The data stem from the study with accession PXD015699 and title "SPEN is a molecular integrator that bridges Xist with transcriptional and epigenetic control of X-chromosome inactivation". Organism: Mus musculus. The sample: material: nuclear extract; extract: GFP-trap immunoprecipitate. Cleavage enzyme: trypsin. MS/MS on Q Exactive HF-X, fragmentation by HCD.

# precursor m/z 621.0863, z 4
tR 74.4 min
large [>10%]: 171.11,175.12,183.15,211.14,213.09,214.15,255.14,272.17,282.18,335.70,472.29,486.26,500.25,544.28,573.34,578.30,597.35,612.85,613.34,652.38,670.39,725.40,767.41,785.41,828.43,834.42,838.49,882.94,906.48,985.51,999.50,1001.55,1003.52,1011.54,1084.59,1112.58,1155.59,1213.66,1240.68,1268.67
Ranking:
1) GVTGVDLYRGHIPLAFDPTSIPR: fairly high
Error: -0.6 ppm
Intensity explained: 63%
Cleavages seen: 9 of 22
Protein: Nuclear receptor corepressor 2 (Ncor2, Q9WU42)
Annotated peaks: 175.12 is y1, 272.17 is y2, 472.29 is y4, 573.34 is y5, 670.39 is y6, 335.70 is y6++, 785.41 is y7, 1003.52 is y9, 1213.66 is y11, 1155.59 is b11, 578.30 is b11++, 1268.67 is b12, 906.48 is b17++, 255.14 is y2-NH3, 652.38 is y6-H2O, 767.41 is y7-H2O, 985.51 is y9-H2O, 1240.68 is a12, 183.15 is internal-IP-CO, 211.14 is internal-IP, 213.09 is internal-DP, 282.18 is internal-PLA, 544.28 is internal-PLAFD